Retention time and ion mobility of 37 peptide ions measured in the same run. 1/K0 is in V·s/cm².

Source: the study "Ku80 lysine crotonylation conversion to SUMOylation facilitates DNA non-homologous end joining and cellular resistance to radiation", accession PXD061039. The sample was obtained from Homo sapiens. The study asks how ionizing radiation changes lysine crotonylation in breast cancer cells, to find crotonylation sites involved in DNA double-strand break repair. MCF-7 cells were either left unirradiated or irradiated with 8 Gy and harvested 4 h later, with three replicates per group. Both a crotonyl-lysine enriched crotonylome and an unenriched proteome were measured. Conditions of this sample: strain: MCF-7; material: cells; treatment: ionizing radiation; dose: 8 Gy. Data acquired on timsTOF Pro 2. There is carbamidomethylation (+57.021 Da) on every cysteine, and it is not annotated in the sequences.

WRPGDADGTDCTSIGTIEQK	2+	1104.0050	28.3	1.184
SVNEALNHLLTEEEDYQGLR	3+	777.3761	60.4	0.918
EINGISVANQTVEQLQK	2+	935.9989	48.6	1.139
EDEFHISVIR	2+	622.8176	33.8	0.939
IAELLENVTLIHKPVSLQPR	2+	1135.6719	55.1	1.304
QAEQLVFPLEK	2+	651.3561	45.5	0.961
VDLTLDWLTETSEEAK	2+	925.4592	76.5	1.171
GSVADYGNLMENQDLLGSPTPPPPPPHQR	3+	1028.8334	53.0	1.034
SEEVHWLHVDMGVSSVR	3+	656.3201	41.6	0.890
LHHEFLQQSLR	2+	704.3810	12.0	1.012
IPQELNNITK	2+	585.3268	22.9	0.910
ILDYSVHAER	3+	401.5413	13.9	0.771
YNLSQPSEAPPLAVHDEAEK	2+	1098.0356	30.8	1.232
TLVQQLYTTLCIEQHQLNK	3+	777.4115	73.0	1.012
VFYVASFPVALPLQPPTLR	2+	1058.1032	84.9	1.260
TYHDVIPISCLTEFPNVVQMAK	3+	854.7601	76.9	0.962
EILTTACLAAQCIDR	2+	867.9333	47.0	1.100
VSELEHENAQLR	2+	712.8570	8.8	1.015
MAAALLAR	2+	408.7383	10.3	0.799
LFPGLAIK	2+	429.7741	44.3	0.789
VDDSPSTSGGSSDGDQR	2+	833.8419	4.4	1.043
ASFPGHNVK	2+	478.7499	3.8	0.853
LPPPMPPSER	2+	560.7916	18.1	0.892
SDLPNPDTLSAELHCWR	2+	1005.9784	57.5	1.179
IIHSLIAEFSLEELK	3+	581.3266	67.8	0.864
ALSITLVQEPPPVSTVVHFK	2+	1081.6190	66.9	1.290
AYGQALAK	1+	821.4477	5.8	1.142
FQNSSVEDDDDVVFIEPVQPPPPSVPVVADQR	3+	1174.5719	73.2	1.119
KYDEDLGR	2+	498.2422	4.9	0.853
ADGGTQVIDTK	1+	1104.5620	7.3	1.160
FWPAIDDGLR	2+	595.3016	54.4	0.932
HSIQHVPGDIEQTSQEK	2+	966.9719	8.8	1.157
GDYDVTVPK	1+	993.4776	17.4	1.150
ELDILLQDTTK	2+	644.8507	47.4	0.969
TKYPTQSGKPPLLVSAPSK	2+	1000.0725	19.4	1.207
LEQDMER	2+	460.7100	4.7	0.814
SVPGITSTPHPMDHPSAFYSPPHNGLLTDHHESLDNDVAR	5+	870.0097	41.0	1.062